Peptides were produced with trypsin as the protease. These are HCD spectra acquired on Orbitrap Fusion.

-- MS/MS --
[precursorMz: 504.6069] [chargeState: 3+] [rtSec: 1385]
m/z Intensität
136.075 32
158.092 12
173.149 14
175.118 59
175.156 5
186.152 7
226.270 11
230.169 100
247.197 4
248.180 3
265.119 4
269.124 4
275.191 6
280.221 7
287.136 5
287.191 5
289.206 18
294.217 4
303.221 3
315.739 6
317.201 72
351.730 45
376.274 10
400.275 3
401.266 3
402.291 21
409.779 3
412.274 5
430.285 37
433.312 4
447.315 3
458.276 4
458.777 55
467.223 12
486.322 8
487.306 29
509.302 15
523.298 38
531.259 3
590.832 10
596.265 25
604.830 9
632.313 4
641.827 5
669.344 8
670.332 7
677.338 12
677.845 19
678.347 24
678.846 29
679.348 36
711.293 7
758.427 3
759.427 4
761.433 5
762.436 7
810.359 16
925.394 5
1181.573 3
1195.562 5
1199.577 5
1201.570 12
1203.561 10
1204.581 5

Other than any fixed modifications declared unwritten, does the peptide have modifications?
Modified: yes (a TMT 6/10/11-plex tag on the N-terminus and a TMT 6/10/11-plex tag on K1).

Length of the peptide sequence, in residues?
Peptide length = 8 residues.

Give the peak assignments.
136.075: imm. Y | 158.092: y1-NH3+ | 175.118: y1+ | 230.169: intact tag | 287.136: y2-NH3+ | 294.217: b1++ | 351.730: b2++ | 401.266: b3++ | 458.777: b4++ | 467.223: y3+ | 523.298: b5++ | 596.265: y4+ | 604.830: b6++ | 669.344: b7++ | 711.293: y5+ | 810.359: y6+ | 925.394: y7+

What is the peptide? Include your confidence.
[TMT6plex]-K[TMT6plex]DVDEYER [very high, 99%]

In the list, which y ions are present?
y1, y3, y4, y5, y6 and y7.